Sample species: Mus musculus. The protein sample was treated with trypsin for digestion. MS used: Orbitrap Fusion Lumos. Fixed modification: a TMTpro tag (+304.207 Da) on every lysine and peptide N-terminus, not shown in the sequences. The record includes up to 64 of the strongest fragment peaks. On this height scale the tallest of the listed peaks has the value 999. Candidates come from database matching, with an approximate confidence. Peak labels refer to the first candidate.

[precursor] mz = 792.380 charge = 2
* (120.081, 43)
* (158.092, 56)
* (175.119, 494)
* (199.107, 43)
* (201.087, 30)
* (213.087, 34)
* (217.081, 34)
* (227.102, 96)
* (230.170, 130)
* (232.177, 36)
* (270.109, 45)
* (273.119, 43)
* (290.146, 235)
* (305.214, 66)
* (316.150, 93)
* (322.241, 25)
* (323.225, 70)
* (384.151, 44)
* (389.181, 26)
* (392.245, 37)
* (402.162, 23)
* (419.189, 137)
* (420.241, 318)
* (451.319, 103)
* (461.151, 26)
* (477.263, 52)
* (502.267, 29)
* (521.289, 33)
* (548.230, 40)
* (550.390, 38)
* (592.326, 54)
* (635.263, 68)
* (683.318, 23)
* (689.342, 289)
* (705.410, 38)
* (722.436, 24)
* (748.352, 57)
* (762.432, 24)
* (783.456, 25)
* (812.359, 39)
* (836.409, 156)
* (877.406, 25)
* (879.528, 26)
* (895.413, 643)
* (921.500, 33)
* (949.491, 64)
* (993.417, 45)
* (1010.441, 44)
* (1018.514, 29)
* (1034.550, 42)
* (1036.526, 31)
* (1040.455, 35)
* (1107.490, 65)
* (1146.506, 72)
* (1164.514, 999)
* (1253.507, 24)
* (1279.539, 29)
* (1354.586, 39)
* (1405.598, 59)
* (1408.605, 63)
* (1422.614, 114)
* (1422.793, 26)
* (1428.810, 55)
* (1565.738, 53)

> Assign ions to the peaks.
| m/z | ion |
|---|---|
| 1164.514 | y10 |
| 895.413 | y7 |
| 175.119 | y1 |
| 420.241 | b1 |
| 689.342 | b4 |
| 290.146 | y2 |
| 836.409 | b5 |
| 419.189 | y3 |
| 1146.506 | y10-H2O |
| 635.263 | y5 |
| 305.214 | intact tag |
| 1107.490 | y9 |
| 949.491 | b6 |
| 748.352 | y6 |
| 158.092 | y1-NH3 |
| 477.263 | b2 |
| 270.109 | internal GPD |
| 993.417 | y8-NH3 |
| 1010.441 | y8 |
| 273.119 | y2-NH3 |
| 120.081 | immonium F |
| 548.230 | y4 |
| 392.245 | a1 |
| 217.081 | internal SE |
| 213.087 | internal PD |
| 921.500 | a6 |
| 1036.526 | b7 |
| 1018.514 | b7-H2O |
| 461.151 | internal SEED |
| 877.406 | y7-H2O |
| 402.162 | y3-NH3 |

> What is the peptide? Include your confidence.
DGPDFLSEEDR
Match confidence: confident, 99%

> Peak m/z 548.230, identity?
Peak at m/z 548.230, assigned y4: the last 4 residues (EEDR), charge 1+.

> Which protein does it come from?
Sorting nexin-6 (Snx6, Q6P8X1), residues 7 to 17.